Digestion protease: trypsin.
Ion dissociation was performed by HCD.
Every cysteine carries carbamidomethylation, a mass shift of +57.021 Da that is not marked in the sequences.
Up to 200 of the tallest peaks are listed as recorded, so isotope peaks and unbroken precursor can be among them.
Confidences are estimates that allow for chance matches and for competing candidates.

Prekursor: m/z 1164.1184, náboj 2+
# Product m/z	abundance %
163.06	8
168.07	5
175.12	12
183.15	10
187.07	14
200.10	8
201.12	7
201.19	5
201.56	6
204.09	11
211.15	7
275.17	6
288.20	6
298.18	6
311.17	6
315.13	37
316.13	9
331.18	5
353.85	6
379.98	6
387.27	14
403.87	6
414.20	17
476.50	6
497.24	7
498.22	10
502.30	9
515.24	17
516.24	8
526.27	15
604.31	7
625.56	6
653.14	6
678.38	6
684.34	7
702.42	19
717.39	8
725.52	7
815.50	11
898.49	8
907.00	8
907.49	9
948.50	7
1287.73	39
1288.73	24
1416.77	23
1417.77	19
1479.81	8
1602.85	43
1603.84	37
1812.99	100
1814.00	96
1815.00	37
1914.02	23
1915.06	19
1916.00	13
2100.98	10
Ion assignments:
m/z 175.12: y1 +R
m/z 288.20: y2 +L
m/z 387.27: y3 +V
m/z 502.30: y4 +D
m/z 702.42: y6 +SL
m/z 815.50: y7 +L
m/z 1287.73: y12
m/z 1416.77: y13 +E
m/z 1602.85: y14 +W
m/z 1812.99: y16 +PI
m/z 907.00: y16²⁺
m/z 187.07: b2 +DA
m/z 315.13: b3 +Q
m/z 414.20: b4 +V
m/z 515.24: b5 +T
m/z 898.49: y16-NH3²⁺
m/z 497.24: b5-H2O
m/z 498.22: b5-NH3
m/z 183.15: int. PI-CO
m/z 200.10: int. AQ
m/z 201.12: int. VT
m/z 211.15: int. PI
m/z 298.18: int. VTP
m/z 316.13: int. WE
m/z 526.27: int. PIWE
m/z 516.24: b5 M+1
m/z 1288.73: y12 M+1
m/z 1417.77: y13 M+1
m/z 1814.00: y16 M+1
m/z 1815.00: y16 M+2
Rank 1: DAQVTPIWEGTTNVLSLDVLR, secure
Chemical formula: C103H167N27O34; Precursor mass error: +2.3 ppm; Bonds covered: 13 of 20; Neutral mass: 2326.222 Da; Order not fixed by the main ion series: D1-A2, P6-I7, G10-V14, S16-L17